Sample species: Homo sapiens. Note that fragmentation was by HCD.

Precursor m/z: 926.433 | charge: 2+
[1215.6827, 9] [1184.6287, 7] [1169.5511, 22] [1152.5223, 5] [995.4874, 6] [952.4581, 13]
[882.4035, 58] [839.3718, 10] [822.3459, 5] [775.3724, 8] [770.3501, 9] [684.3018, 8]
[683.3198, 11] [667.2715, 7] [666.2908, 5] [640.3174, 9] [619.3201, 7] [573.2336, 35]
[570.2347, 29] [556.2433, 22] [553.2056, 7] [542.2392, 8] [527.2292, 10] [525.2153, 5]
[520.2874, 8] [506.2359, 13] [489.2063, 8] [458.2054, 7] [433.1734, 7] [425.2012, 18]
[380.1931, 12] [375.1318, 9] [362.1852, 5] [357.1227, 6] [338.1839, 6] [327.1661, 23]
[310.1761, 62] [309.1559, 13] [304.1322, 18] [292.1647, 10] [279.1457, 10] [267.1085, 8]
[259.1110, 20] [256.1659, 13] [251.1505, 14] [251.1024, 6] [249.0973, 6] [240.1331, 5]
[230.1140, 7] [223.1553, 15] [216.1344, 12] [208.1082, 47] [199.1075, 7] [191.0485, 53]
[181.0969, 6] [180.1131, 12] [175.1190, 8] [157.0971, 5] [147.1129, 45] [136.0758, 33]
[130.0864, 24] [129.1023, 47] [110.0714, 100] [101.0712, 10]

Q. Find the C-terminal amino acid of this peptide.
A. K, that is, lysine.

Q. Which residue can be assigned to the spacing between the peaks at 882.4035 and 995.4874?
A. The spacing of 113.0839 matches leucine or isoleucine (L/I), whose residue mass is 113.0841.

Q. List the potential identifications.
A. [+43.0058]-M[+15.9949]LEHLSSLPTQMDYK, firm, 99%

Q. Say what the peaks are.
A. immonium Q = 101.0712; immonium H = 110.0714; y1-H2O = 129.1023; y1-NH3 = 130.0864; immonium Y = 136.0758; y1 = 147.1129; PT-H2O internal = 181.0969; b1 = 191.0485; PT internal = 199.1075; HL-CO internal = 223.1553; TQ internal = 230.1140; b2-CH4SO = 240.1331; EH-H2O internal = 249.0973; HL internal = 251.1505; EH internal = 267.1085; y2-H2O = 292.1647; b2 = 304.1322; PTQ-H2O internal = 309.1559; y2 = 310.1761; PTQ internal = 327.1661; HLS internal = 338.1839; LEH-H2O internal = 362.1852; QMD internal = 375.1318; LEH internal = 380.1931; y3 = 425.2012; b3 = 433.1734; PTQM internal = 458.2054; b4-CH4SO = 506.2359; a4 = 542.2392; y4 = 556.2433; b4 = 570.2347; PTQMD internal = 573.2336; b5-CH4SO = 619.3201; y5-H2O = 666.2908; y5-NH3 = 667.2715; b5 = 683.3198; y5 = 684.3018; b6 = 770.3501; b7-H2O = 839.3718; y7 = 882.4035; b8-H2O = 952.4581; y8 = 995.4874; y10-NH3 = 1152.5223; y10 = 1169.5511

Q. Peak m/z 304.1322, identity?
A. The ion b2 accounts for m/z 304.1322: the first 2 residues (ML), charge 1+.

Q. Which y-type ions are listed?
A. y1, y2, y3, y4, y5, y7, y8 and y10.